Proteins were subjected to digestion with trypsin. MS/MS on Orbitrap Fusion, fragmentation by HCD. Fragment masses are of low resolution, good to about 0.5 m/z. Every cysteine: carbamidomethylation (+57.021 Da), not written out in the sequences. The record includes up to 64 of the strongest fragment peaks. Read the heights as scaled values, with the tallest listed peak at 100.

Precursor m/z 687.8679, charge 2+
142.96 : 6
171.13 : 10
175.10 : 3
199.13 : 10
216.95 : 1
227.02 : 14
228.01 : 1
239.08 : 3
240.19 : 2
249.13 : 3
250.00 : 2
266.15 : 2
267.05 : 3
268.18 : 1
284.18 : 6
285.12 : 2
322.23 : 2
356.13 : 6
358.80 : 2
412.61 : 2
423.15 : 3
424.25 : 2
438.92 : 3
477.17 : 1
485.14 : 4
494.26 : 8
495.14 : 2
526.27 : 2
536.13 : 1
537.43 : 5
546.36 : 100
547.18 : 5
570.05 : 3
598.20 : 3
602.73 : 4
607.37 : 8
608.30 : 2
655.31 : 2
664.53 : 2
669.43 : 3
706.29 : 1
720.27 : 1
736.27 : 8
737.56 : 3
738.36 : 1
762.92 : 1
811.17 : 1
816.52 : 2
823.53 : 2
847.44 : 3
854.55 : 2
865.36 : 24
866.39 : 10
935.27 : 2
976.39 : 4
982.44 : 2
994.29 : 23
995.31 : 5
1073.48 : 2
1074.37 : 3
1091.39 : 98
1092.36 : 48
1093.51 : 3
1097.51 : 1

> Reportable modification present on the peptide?
Modifications to report: none.

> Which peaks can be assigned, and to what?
{"y1 +R": 175.10, "y2 +F": 322.23, "y3 +T": 423.15, "y4 +A": 494.26, "y5 +L": 607.37, "y6 +E": 736.27, "y7 +E": 865.36, "y8 +E": 994.29, "y9 +P": 1091.39, "y9++": 546.36, "y10++ +I": 602.73, "b2 +GL": 171.13, "b3 +I": 284.18, "y7-H2O": 847.44, "y8-H2O": 976.39, "y9-H2O": 1073.48, "y9-NH3": 1074.37, "b3-H2O": 266.15, "a2": 142.96, "y4 iso1": 495.14, "y5 iso1": 608.30, "y7 iso1": 866.39, "y8 iso1": 995.31, "y9 iso1": 1092.36}

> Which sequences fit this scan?
GLIPEEELATFR (prob. 99%)

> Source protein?
Transketolase, thiamine diphosphate binding domain protein (HMPREF0389_01123, D6GQZ5), residues 82 to 93.

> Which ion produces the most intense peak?
m/z: 546.36 | Ion: y9++ | Description: the last 9 residues (PEEELATFR), charge 2+

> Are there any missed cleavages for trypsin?
No missed cleavages.